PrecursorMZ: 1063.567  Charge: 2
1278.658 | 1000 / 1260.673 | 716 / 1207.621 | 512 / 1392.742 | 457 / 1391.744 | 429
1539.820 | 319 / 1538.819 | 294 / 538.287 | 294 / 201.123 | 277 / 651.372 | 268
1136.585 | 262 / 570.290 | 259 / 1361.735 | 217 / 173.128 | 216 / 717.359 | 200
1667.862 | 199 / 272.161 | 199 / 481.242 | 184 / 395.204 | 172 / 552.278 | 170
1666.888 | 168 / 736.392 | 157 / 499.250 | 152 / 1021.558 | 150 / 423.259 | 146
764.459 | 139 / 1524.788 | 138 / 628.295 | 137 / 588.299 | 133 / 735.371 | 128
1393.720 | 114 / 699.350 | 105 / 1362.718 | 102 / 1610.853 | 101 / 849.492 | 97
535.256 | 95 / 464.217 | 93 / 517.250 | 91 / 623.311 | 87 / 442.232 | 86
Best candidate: SLASTGAFIAADQEIIDYLK
Chance of being right: 0.90
Formula: C96H152N22O32
Theoretical neutral mass: 2125.0943 Da
Bonds covered: 12 of 19
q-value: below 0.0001
Residues whose order the peaks leave open: S1-L2, S4-A7, Q13-E14, Y18-K20
Labelled peaks: 423.259 = y3+; 538.287 = y4+; 651.372 = y5+; 764.459 = y6+; 1021.558 = y8+; 1136.585 = y9+; 1207.621 = y10+; 1278.658 = y11+; 1391.744 = y12+; 1538.819 = y13+; 201.123 = b2+; 272.161 = b3+; 588.299 = b7+; 735.371 = b8+; 442.232 = b5-H2O+; 499.250 = b6-H2O+; 570.290 = b7-H2O+; 717.359 = b8-H2O+; 173.128 = a2+; 1392.742 = y12+ 13C; 1539.820 = y13+ 13C
Likely co-fragmented peptide: TDEQEYTPWQILLDGYR, 2+, precursor 1064.01. Ions: 395.204 = y3+; 623.311 = y5+; 1260.673 = y10+; 1524.788 = y12+

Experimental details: The study's record names Cellulophaga lytica and Pseudosulfitobacter pseudonitzschiae. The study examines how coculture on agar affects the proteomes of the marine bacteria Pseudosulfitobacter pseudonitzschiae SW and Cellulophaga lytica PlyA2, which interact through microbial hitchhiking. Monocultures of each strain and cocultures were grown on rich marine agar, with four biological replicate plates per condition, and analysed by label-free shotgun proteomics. Sample conditions: material: cells from agar colonies; medium: RMAR agar (1.2% agar). Proteins were subjected to digestion with trypsin. Spectra from Orbitrap Exploris 480, fragmentation method HCD.